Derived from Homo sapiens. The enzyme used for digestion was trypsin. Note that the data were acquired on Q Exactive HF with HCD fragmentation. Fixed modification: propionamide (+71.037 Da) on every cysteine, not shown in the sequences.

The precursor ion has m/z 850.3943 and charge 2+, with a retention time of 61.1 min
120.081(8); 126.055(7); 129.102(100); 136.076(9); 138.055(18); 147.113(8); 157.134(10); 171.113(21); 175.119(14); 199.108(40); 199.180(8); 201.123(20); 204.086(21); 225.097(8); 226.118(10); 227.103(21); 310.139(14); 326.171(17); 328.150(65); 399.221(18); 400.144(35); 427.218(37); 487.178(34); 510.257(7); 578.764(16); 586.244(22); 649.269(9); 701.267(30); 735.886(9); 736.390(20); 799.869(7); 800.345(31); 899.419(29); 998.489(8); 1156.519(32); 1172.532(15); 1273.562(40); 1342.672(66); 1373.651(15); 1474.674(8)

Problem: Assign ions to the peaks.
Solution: 400.144 (y3 +HED); 487.178 (y4 +S); 586.244 (y5 +V); 701.267 (y6 +D); 800.345 (y7 +V); 899.419 (y8 +V); 998.489 (y9 +V); 1172.532 (y10 +C); 1273.562 (y11 +T); 799.869 (y14²⁺ +PEV); 199.108 (b2 +TP); 328.150 (b3 +E); 427.218 (b4 +V); 310.139 (b3-H2O); 510.257 (b5-H2O); 171.113 (a2); 399.221 (a4); 201.123 (int. VT); 225.097 (int. SH); 227.103 (int. PE); 326.171 (int. PEV)

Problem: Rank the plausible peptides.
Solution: TPEVTCVVVDVSHED (99%)

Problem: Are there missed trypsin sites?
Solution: The peptide contains none.

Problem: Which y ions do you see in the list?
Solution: y3, y4, y5, y6, y7, y8, y9, y10, y11 and y14.